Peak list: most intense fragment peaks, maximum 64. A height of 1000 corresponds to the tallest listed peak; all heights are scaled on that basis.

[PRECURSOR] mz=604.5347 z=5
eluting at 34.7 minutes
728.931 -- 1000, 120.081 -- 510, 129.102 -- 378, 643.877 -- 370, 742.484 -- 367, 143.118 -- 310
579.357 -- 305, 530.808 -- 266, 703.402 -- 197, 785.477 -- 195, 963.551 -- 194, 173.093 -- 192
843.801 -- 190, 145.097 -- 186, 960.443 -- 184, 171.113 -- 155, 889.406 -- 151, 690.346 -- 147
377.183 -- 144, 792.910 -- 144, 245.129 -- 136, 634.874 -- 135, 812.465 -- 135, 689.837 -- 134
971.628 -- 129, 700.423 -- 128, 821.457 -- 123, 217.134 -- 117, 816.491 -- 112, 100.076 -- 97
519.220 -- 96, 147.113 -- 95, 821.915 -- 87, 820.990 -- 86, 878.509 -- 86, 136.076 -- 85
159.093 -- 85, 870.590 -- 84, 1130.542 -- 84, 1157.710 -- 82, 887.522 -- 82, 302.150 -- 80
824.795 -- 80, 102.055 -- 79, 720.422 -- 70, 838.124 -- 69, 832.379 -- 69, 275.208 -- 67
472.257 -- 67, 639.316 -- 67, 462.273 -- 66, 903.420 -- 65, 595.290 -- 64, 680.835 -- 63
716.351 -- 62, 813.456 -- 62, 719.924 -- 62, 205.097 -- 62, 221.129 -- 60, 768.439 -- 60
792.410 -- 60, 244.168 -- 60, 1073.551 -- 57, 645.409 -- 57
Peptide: ATFGIGPGDKATFDALGIEWTKPVGTIKK
Probability correct: 0.99
Also possible: -
Modified residues: none | Molecular formula: C140H220N34O40 | Precursor mass error: +4.8 ppm | Intensity explained: 66% | Bonds covered: 15 of 28 | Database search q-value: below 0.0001 | Source protein: 5,10-methylenetetrahydromethanopterin reductase (mer, Q6M159) | Protein positions: 88-116 | Protein's organism: Methanococcus maripaludis
Peaks accounted for:
y1+ +K	147.113
y2+ +K	275.208
y7+	742.484
y9+ +TK	971.628
y10+ +W	1157.710
y10++	579.357
y11++ +E	643.877
y12++ +I	700.423
y13++ +G	728.931
y14++ +L	785.477
y15++ +A	820.990
y16++ +D	878.509
y23+++	824.795
y24+++ +G	843.801
b2+ +AT	173.093
b4+ +FG	377.183
b14++	689.837
y1-H2O+	129.102
y11-H2O++	634.874
y13-H2O++	719.924
y13-NH3++	720.422
b3-H2O+	302.150
b5-H2O+	472.257
b14-H2O++	680.835
b15-H2O++	716.351
a2+	145.097
internal GI-CO	143.118
internal GI	171.113
internal FG	205.097
immonium E	102.055
immonium F	120.081
immonium W	159.093
b14++ isotope	690.346

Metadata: Species listed for the study: Nitratidesulfovibrio vulgaris str. Hildenborough and Methanococcus maripaludis S2. Experimental condition: treatment: monoculture; material: whole cells; medium: CCMA medium, anaerobic, 37 °C; time: stationary phase. Peptides were produced with trypsin as the protease. MS/MS on Orbitrap Exploris 480, fragmentation by HCD.